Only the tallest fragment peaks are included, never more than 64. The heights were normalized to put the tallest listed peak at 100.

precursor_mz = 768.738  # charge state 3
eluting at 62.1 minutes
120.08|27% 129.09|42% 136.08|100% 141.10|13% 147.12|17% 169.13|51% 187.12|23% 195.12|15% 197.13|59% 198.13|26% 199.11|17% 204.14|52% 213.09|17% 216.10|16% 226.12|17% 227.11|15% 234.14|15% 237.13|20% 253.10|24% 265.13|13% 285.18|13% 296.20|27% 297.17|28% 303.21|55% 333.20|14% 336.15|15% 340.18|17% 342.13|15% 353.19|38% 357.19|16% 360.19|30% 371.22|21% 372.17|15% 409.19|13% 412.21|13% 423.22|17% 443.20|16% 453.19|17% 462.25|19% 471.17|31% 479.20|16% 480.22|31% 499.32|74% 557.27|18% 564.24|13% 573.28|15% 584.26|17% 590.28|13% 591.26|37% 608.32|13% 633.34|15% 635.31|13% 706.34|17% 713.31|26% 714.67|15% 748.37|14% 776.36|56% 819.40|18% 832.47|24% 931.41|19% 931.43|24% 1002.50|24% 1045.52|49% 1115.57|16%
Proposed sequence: APQAGVHDPELAGQTSFVPVVGK (low, 60%) or another sequence or form (low, 40%)
Measured neutral mass: 2303.192 Da
Peak identities:
- 204.14: y2
- 303.21: y3
- 499.32: y5
- 776.36: b8
- 141.10: a2
- 748.37: a8
- 120.08: immonium F

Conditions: The sample derives from Corynebacterium glutamicum ATCC 13032. Experimental condition: strain: ATCC 13032; genotype: wild type; material: cells; medium: glucose minimal medium; time: late exponential phase; treatment: regular iron; dose: 36 µM iron. The enzyme used for digestion was trypsin. What were the spectra measured on? TripleTOF 6600.